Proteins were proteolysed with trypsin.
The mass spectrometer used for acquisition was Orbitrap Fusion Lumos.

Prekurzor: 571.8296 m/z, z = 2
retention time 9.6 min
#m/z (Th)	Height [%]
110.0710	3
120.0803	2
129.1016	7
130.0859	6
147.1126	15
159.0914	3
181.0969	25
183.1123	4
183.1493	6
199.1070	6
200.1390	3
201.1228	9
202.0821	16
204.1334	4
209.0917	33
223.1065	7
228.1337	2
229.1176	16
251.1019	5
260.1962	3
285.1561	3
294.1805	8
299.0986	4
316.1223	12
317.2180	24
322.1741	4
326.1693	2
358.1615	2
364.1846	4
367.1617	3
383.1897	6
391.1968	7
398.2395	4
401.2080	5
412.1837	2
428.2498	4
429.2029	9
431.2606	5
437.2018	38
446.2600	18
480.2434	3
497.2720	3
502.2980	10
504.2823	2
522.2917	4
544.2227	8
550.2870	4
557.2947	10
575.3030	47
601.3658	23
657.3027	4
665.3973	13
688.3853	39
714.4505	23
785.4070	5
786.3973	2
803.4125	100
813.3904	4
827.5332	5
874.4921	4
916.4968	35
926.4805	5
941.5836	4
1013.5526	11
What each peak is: 147.1126: y1, 204.1334: y2, 317.2180: y3, 431.2606: y4, 502.2980: y5, 601.3658: y6, 714.4505: y7, 827.5332: y8, 941.5836: y9, 202.0821: b2, 316.1223: b3, 129.1016: y1-H2O, 130.0859: y1-NH3, 299.0986: b3-NH3, 412.1837: b4-NH3, 285.1561: internal VAN, 398.2395: internal IVAN
Peptide candidates:
  SNNLIVANLGK - 0.99
Theoretical neutral mass: 1141.6455 Da; Error: -0.8 ppm; Explained intensity: 23%; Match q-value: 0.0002